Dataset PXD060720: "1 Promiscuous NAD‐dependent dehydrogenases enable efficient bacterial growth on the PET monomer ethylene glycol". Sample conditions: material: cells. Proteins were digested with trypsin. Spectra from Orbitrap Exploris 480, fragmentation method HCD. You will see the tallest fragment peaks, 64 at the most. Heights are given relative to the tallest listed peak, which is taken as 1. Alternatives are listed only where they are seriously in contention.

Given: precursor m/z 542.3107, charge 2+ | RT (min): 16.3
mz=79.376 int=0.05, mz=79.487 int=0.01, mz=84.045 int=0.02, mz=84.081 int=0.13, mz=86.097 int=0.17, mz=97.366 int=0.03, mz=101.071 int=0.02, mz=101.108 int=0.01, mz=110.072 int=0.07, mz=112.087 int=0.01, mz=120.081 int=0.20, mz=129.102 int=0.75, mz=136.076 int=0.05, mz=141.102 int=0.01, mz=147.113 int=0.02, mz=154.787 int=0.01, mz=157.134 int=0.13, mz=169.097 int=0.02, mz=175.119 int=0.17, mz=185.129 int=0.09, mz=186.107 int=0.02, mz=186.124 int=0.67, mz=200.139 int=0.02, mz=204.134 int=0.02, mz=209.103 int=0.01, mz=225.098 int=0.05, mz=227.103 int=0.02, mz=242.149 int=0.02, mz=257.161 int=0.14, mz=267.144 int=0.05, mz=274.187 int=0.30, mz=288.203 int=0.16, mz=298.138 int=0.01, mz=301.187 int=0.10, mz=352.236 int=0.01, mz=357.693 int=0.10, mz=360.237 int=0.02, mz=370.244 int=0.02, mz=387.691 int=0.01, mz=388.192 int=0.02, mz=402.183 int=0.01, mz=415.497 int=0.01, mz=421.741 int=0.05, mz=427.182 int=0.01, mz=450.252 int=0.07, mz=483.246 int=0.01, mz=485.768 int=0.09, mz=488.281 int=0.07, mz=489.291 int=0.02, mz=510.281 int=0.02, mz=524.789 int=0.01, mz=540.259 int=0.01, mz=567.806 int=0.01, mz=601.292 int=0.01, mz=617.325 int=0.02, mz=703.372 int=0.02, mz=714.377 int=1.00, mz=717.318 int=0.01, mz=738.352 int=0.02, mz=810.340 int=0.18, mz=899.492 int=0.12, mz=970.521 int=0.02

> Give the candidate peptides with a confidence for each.
LAGKPEAEIR, probability 0.99

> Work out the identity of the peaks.
84.045 is immonium E-H2O; 84.081 is immonium K-NH3; 86.097 is immonium L/I; 101.108 is immonium K; 112.087 is immonium R-NH3; 157.134 is a2; 175.119 is y1; 185.129 is b2; 186.124 is int(GK); 227.103 is int(PE); 242.149 is b3; 257.161 is int(AGK); 288.203 is y2; 298.138 is int(PEA); 352.236 is b4-H2O; 357.693 is y6^2+; 370.244 is b4; 421.741 is y7^2+; 427.182 is int(PEAE); 450.252 is y8^2+; 485.768 is y9^2+; 488.281 is y4; 617.325 is y5; 714.377 is y6; 899.492 is y8

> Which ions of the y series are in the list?
y1, y2, y4, y5, y6, y7, y8 and y9.

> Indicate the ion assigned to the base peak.
Identity of m/z 714.377: y6 - the last 6 residues (PEAEIR), charge 1+.